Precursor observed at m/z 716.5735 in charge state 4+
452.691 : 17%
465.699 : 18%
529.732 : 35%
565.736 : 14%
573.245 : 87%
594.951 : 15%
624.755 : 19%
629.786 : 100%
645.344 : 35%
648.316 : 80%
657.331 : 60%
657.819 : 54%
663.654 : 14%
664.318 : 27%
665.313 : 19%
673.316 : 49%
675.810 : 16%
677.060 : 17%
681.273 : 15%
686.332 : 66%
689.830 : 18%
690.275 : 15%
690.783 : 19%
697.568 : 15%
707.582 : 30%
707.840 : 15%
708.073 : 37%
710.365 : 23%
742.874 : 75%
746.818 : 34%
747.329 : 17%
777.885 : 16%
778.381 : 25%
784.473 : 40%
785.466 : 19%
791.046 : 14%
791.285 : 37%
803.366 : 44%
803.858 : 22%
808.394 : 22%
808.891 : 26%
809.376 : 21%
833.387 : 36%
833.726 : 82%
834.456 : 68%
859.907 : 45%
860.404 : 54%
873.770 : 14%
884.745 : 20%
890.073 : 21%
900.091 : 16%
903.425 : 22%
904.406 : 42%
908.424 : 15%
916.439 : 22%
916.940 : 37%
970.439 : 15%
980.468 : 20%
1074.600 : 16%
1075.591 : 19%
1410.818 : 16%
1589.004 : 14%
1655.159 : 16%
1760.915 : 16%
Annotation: 465.699 -> y8++, 529.732 -> y9++, 573.245 -> y10++, 629.786 -> y11++, 686.332 -> y12++, 742.874 -> y13++, 808.394 -> y14++, 916.439 -> y16++, 980.468 -> y17++, 791.285 -> b6, 452.691 -> b7++, 624.755 -> b10++, 690.275 -> b11++, 746.818 -> b12++, 803.366 -> b13++, 859.907 -> b14++, 903.425 -> b15++, 681.273 -> b11-H2O++, 690.783 -> b11++ M+1, 808.891 -> y14++ M+1, 860.404 -> b14++ M+1, 916.940 -> y16++ M+1
Sequences that fit:
  KEC[Carbamidomethyl]DEELQDTMLLLSQM[Oxidation]GPDAHMR - 0.65
  KEC[Carbamidomethyl]DEELQDTMLLLSQMGPDAHM[Oxidation]R - 0.25
Protein match: Rap guanine nucleotide exchange factor 4 (Rapgef4, Q9EQZ6)
Species: Mus musculus
Measured neutral mass: 2862.265 Da

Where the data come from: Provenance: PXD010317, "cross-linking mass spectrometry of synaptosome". Species: Mus musculus. Sample details: run type: fraction series; strain: C57BL/6; material: cerebellum; extract: synaptosome fraction; treatment: DSSO cross-linking; fraction: SCX fraction 18. The peptides come from proteins digested with trypsin. The peptide ions were fragmented by CID; the mass spectrometer was LTQ Orbitrap Elite.